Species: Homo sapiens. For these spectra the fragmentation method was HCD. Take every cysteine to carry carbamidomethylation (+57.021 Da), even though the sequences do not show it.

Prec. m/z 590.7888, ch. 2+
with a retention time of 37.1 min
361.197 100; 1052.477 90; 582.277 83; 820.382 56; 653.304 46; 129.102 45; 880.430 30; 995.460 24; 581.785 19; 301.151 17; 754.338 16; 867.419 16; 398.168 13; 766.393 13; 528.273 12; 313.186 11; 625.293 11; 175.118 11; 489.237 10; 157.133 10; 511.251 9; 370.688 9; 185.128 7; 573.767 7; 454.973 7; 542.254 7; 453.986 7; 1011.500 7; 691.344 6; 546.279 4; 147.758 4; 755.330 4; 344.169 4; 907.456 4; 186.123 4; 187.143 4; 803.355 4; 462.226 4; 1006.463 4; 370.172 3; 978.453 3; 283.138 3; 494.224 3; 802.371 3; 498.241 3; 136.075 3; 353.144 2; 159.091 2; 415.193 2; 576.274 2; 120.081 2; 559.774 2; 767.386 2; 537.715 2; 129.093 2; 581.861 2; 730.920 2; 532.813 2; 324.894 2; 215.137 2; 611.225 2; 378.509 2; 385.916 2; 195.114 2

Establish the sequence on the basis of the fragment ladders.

The precursor ion (m/z 590.7888, charge 2+) has a neutral mass of 1179.563 Da.

y-ion series, C-terminus onward, starting at 19.018 (water plus a proton):
y1 175.118: +156.100 = R
y2 361.197: +186.079 = W
y4 653.304: +292.107 = a mass that would fit E + Y
y5 766.393: +113.089 = L/I
y6 880.430: +114.037 = N
y7 995.460: +115.030 = D
y8 1052.477: +57.017 = G
Subtract the last y ion from the whole peptide (MH+): 128.09 = K

In the b series, reading runs from the N-terminus and begins at a proton (1.007):
b2 186.123: +185.116 = a mass that would fit G + K
b3 301.151: +115.028 = D
b4 415.193: +114.042 = N
b5 528.273: +113.080 = L/I
b6 691.344: +163.071 = Y
b7 820.382: +129.038 = E
b8 1006.463: +186.081 = W
How far from the last b ion to MH+ minus water? 156.10 = R

The peptide comes out as KGDNIYEWR, calculated mass 1179.567 Da. Note that the steps do not separate L from I.

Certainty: 99%
Annotated peaks:
m/z 361.197: y2
m/z 1052.477: y8
m/z 582.277: p-NH3 2+
m/z 820.382: b7
m/z 653.304: y4
m/z 880.430: y6
m/z 995.460: y7
m/z 581.785: p-H2O 2+
m/z 301.151: b3
m/z 398.168: b4-NH3
m/z 766.393: y5
m/z 528.273: b5
m/z 175.118: y1
m/z 511.251: b5-NH3
m/z 691.344: b6
m/z 344.169: y2-NH3
m/z 186.123: b2
m/z 803.355: b7-NH3
m/z 1006.463: b8
m/z 283.138: b3-H2O
m/z 802.371: b7-H2O
m/z 136.075: imm Y
m/z 159.091: imm W
m/z 415.193: b4